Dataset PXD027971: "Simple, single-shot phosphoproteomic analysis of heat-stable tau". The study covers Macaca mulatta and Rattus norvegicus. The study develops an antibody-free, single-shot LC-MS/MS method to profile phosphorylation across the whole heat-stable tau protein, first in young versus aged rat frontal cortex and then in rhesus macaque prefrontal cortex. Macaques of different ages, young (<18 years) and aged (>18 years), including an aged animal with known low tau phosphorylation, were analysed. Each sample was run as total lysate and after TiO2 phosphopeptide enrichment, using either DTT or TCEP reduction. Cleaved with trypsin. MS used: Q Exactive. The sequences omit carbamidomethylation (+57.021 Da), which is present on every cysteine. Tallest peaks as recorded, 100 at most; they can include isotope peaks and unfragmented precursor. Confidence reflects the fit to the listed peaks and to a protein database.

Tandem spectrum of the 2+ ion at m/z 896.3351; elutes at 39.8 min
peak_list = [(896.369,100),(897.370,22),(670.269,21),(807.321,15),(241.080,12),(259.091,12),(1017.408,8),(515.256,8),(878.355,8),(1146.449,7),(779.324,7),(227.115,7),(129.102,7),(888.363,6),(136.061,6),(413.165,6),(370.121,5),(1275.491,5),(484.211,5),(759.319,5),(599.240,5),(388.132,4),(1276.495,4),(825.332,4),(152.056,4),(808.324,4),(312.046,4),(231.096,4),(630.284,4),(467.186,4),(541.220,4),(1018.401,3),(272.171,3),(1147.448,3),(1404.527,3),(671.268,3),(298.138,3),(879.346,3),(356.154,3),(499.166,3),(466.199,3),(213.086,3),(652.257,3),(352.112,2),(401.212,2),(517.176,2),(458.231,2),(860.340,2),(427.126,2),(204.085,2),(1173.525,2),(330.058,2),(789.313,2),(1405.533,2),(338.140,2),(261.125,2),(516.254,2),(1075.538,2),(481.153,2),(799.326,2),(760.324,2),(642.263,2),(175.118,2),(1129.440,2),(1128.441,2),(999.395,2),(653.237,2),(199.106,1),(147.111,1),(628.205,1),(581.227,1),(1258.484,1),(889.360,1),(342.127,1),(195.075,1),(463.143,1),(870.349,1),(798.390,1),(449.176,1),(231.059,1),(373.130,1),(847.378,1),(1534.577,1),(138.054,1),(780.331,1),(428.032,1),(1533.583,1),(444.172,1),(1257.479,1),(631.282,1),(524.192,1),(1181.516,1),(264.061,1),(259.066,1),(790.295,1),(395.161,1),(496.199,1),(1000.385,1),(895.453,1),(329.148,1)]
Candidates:
- EEEEEEEEEDGGPRE (0.99)
PTMs: none; Explained intensity: 28%; Precursor neutral mass: 1790.656 Da; Residues whose order the peaks leave open: P13-E15
Annotation: 231.096 is a2+, 241.080 is b2-H2O+, 259.091 is b2+, 370.121 is b3-H2O+, 388.132 is b3+, 401.212 is y3+, 458.231 is y4+, 499.166 is b4-H2O+, 515.256 is y5+, 516.254 is y5+ isotope, 517.176 is b4+, 628.205 is b5-H2O+, 630.284 is y6+, 631.282 is y6+ isotope, 759.319 is y7+, 760.324 is y7+ isotope, 870.349 is y8-H2O+, 888.363 is y8+, 889.360 is y8+ isotope, 999.395 is y9-H2O+, 1000.385 is y9-NH3+, 1017.408 is y9+, 1128.441 is y10-H2O+, 1129.440 is y10-H2O+ isotope, 1146.449 is y10+, 1147.448 is y10+ isotope, 1257.479 is y11-H2O+, 1275.491 is y11+, 1276.495 is y11+ isotope, 1404.527 is y12+, 1405.533 is y12+ isotope, 1533.583 is y13+, 1534.577 is y13+ isotope